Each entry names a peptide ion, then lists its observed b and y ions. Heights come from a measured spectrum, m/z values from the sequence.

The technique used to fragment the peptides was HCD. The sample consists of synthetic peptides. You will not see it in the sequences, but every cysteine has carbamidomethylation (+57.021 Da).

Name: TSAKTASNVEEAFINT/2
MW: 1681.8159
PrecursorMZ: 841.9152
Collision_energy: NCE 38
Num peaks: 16
189.087 28 b2+
260.124 8 b3+
381.193 27 b8++
388.219 29 b4+
430.727 34 b9++
489.267 41 b5+
495.249 42 b10++
559.770 14 b11++
560.304 32 b6+
647.336 22 b7+
712.357 4 y13++
725.365 4 b14++
761.379 100 b8+
860.447 68 b9+
989.490 35 b10+
1118.532 70 b11+

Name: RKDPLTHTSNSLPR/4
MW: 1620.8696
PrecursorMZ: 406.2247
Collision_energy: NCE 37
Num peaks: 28
136.589 4 y2++
143.105 1 b2++
175.119 50 y1+
200.619 25 b3++
249.145 3 b4++
272.172 100 y2+
283.496 2 b7+++
285.203 6 b2+
305.687 1 b5++
384.204 1 b10+++
385.256 8 y3+
400.230 41 b3+
424.741 19 b7++
456.238 3 y8++
472.288 14 y4+
475.264 9 b8++
483.260 1 b13+++
518.780 4 b9++
575.802 7 b10++
586.331 9 y5+
610.367 3 b5+
619.318 4 b11++
673.363 8 y6+
711.415 4 b6+
774.410 9 y7+
848.474 3 b7+
911.469 2 y8+
1012.517 1 y9+

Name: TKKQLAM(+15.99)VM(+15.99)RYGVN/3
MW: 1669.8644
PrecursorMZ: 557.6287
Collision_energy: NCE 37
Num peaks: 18
133.061 100 y1+
230.150 22 b2+
232.129 5 y2+
300.197 2 b5++
335.716 5 b6++
358.245 5 b3+
409.234 3 b7++
486.303 9 b4+
599.388 5 b5+
608.315 9 y5+
610.336 3 b10++
720.379 8 b12++
721.368 3 y12++
755.350 10 y6+
769.913 2 b13++
817.460 2 b7+
854.419 8 y7+
1001.454 2 y8+

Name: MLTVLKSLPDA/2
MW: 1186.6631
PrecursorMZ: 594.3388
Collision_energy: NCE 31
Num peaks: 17
205.082 3 y2+
245.132 64 b2+
302.135 100 y3+
346.180 32 b3+
415.219 8 y4+
421.753 3 y8++
445.248 9 b4+
502.251 2 y5+
558.332 4 b5+
630.346 29 y6+
686.427 2 b6+
743.430 61 y7+
773.459 8 b7+
842.498 24 y8+
886.543 10 b8+
943.546 59 y9+
1056.630 6 y10+

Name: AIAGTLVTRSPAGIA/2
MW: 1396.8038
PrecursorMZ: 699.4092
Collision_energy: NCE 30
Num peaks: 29
185.128 69 b2+
203.139 11 y2+
256.166 22 b3+
260.160 3 y3+
313.187 8 b4+
331.198 2 y4+
414.235 23 b5+
428.250 14 y5+
442.272 6 b9++
485.788 4 b10++
515.282 10 y6+
527.319 13 b6+
534.314 5 b11++
569.833 4 b12++
598.343 16 b13++
626.387 3 b7+
654.885 3 b14++
671.383 25 y7+
772.431 79 y8+
871.500 100 y9+
883.536 17 b9+
970.568 20 b10+
984.584 55 y10+
1067.621 5 b11+
1085.631 20 y11+
1138.658 10 b12+
1142.653 37 y12+
1195.679 52 b13+
1213.690 53 y13+

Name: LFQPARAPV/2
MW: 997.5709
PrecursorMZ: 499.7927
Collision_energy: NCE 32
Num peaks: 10
215.139 7 y2+
261.160 12 b2+
286.176 2 y3+
305.687 4 y6++
389.218 3 b3+
442.277 2 y4+
513.314 4 y5+
610.367 100 y6+
738.426 19 y7+
885.494 3 y8+

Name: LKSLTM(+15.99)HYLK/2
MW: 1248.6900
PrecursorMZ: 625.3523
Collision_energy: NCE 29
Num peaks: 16
147.113 28 y1+
242.186 42 b2+
260.197 9 y2+
329.218 10 b3+
423.260 7 y3+
495.758 8 b8++
504.763 10 y8++
552.299 9 b9++
560.319 13 y4+
568.810 37 y9++
707.354 4 y5+
808.402 17 y6+
921.486 12 y7+
990.508 12 b8+
1008.518 100 y8+
1103.592 3 b9+

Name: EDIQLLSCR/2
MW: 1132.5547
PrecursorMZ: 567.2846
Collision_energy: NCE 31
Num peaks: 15
175.119 8 y1+
245.077 40 b2+
268.136 2 y4++
335.150 9 y2+
358.161 10 b3+
388.708 1 y6++
422.182 71 y3+
445.250 1 y7++
486.219 9 b4+
535.266 96 y4+
599.304 6 b5+
648.350 100 y5+
776.408 66 y6+
889.492 12 y7+
1004.519 3 y8+